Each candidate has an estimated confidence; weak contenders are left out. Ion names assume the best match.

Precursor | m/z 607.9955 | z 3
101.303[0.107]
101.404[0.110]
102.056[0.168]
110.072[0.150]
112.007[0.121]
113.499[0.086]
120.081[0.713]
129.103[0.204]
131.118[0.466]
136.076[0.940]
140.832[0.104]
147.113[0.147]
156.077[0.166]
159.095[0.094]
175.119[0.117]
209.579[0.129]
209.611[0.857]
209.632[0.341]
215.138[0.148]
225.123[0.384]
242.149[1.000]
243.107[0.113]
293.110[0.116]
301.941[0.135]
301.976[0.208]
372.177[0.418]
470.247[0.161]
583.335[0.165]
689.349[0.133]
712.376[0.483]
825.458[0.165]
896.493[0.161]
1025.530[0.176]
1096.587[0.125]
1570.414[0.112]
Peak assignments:
E immonium 102.056
H immonium 110.072
y1+ 175.119
b2-NH3+ 225.123
b2+ 242.149
IEE internal 372.177
y4+ 470.247
y5+ 583.335
y6+ 712.376
y7+ 825.458
y8+ 896.493
y9+ 1025.530
y10+ 1096.587
Proposed peptide: LQIEEIAEALELTGHR [0.99]
Modifications: none
Chemical formula: C79H132N22O27
Theoretical neutral mass: 1820.9632 Da
Matched intensity: 40%
Cleavages seen: 9 of 15
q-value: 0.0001
Neutral mass: 1820.965 Da
Order not shown by the fragments: L1-Q2, I3-I6, T13-H15

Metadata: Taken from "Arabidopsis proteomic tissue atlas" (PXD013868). Biological source: Arabidopsis thaliana. Proteolysis was carried out with trypsin. Acquisition: HCD on Q Exactive HF.